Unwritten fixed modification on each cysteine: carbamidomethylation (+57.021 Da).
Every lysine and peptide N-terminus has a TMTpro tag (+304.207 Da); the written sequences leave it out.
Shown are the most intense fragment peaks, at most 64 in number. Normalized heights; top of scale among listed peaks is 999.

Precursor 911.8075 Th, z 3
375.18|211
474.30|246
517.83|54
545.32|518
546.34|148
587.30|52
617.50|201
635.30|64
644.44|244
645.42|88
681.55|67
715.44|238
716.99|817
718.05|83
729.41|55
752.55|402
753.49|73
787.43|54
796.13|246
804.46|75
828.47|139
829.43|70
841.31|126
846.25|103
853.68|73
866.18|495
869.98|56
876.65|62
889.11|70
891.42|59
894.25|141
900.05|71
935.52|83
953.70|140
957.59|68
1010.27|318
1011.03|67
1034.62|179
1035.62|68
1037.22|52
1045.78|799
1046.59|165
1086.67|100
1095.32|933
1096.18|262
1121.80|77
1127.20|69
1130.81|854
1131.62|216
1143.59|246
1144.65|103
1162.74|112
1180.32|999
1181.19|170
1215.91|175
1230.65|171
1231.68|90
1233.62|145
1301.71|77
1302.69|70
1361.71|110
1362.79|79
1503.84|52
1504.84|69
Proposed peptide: ELQEMVQAQAASGEELAVAVAER
Confidence in the match: 99%
Modified residues: only the fixed ones; Molecular formula: C109[13C]7H194N30[15N]2O41S; Calculated monoisotopic mass: 2732.3975 Da; Matched intensity: 78%; Bonds covered: 18 of 22; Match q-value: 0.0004; From protein: Retinaldehyde-binding protein 1 (RLBP1, P12271); Protein's organism: Homo sapiens; Measured neutral mass: 2732.401 Da; Stretches of unproven order: E1-E4, E22-R23
Fragment ions:
1180.32,b20++
1095.32,b18++
1130.81,b19++
716.99,b10++
1045.78,b17++
545.32,y5+
752.55,b11++
1010.27,b16++
474.30,y4+
796.13,b12++
1143.59,y11+
644.44,y6+
715.44,y7+
375.18,y3+
617.50,b8++
1034.62,b6+
1215.91,b21++
1230.65,y12+
546.34,y5+ isotope
1233.62,b8+
953.70,b15++
828.47,y8+
1162.74,b7+
1361.71,b9+
1086.67,y10+
1231.68,y12+ isotope
645.42,y6+ isotope
935.52,b5+
1362.79,b9+ isotope
1301.71,y13+
1121.80,b19-H2O++
804.46,b4+
900.05,y18++
1302.69,y13+ isotope
889.11,b14++
829.43,y8+ isotope
1035.62,b6+ isotope
957.59,y9+
517.83,b6++
1503.84,b11+

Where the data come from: The sample was prepared from Homo sapiens. Recorded for this sample: material: retina (macular punch inferior to fovea); mixed in multiplex: post-mortem interval 12 h and 18 h, 7 donors; fraction: high pH fraction 22% acetonitrile. Protease used: trypsin. The fragmentation method was CID, and the measurements were made on Orbitrap Eclipse. Fragment m/z values are accurate only to about 0.5.